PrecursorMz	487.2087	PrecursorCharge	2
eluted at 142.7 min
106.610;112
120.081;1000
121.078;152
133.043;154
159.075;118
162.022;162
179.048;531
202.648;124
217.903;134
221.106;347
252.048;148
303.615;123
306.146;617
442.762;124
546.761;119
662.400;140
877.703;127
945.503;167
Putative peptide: TGFVFDQC(cam)
Reliability: 0.25
Other possibilities: other, probability 0.75
Neutral mass: 972.403 Da
Ions assigned: 179.048 [y1]; 159.075 [b2]; 306.146 [b3]; 120.081 [imm F]; 133.043 [imm C(cam)]

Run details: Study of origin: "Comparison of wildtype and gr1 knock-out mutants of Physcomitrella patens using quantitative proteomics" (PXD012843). Derived from Physcomitrium patens. Sample details: material: protonema; treatment: high light; time: 1 h; mixed genotypes: wild type background (plastid roGFP2 sensor line) and gr1 knockout. The proteins underwent trypsin digestion. How were the spectra acquired? On Q Exactive, using HCD.